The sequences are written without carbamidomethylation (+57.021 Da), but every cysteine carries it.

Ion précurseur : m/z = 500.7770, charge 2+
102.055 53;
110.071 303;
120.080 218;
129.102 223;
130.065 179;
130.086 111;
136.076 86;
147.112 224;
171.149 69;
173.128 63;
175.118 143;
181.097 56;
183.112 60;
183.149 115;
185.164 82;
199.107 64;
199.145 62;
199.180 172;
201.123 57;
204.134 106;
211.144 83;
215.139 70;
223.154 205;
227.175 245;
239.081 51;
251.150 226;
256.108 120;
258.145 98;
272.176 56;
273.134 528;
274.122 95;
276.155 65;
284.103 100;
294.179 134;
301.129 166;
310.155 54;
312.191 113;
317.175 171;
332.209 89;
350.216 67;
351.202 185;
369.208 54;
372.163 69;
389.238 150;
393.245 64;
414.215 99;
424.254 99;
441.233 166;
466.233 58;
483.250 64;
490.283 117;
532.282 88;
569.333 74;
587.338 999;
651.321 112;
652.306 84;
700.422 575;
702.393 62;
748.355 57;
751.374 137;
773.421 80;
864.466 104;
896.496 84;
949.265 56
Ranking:
  NWLPTLEK (confidence 99%)
Modified residues: none | Theoretical neutral mass: 999.5389 Da | Cleavages seen: 6 of 7 | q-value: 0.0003 | Measured neutral mass: 999.539 Da
Ions assigned:
147.112  y1
276.155  y2
389.238  y3
490.283  y4
587.338  y5
700.422  y6
301.129  b2
414.215  b3
129.102  y1-H2O
130.086  y1-NH3
258.145  y2-H2O
569.333  y5-H2O
284.103  b2-NH3
273.134  a2
294.179  internal LPT-H2O
312.191  internal LPT
441.233  internal PTLE
102.055  imm. E
Likely co-fragmented peptide: HLVWDFGK (2+, m/z 501.26): y2 204.134, b2 251.150, b3 350.216, y3 351.202, b5 651.321, y5 652.306, y6 751.374, y7 864.466

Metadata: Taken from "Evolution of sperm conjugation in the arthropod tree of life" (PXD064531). Experimental condition: organism: Cuerna striata; material: spermatostyles (pooled from several males); extract: SDS-PAGE gel slice, in-gel tryptic digest; fraction: gel slice 3. Proteins were subjected to digestion with trypsin. Acquired on Orbitrap Fusion Lumos.